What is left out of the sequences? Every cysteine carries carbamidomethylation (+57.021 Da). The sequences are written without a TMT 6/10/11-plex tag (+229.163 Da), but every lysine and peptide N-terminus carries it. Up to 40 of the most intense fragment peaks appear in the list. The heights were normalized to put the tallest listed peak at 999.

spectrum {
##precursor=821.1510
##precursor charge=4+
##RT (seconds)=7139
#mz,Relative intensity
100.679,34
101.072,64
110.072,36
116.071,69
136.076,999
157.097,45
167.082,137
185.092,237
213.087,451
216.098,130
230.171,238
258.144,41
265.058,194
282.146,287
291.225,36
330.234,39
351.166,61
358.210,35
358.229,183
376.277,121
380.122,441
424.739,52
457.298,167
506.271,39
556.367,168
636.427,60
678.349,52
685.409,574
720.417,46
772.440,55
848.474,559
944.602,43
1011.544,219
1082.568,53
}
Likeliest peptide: QVVEYYASQGISPGAPRPSTPAMTPSPS(ph)P, 70% / QVVEYYASQGIS(ph)PGAPRPSTPAMTPSPSP, 5%
These differ only in where the modification sits.
What each peak is under the best match: 136.076 imm(Y), 685.409 b4, 848.474 b5, 380.122 y3, 282.146 y3-98, 230.171 whole tag, 185.092 y2-98, 1011.544 b6, 265.058 y2-18, 358.229 b1, 556.367 b3, 457.298 b2, 216.098 internal-SQ, 116.071 y1, 101.072 imm(Q), 1082.568 b7, 258.144 internal-GIS, 330.234 a1

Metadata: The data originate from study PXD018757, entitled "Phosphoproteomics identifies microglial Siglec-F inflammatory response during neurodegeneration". Sample source (organism): Mus musculus. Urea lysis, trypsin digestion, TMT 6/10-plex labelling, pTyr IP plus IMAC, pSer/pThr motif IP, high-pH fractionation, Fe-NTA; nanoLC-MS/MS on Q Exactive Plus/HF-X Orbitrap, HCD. The sample: method: TMT labelled, phosphopeptide enrichment, LC-MS/MS. Cleavage enzyme: trypsin. Fragmentation: HCD.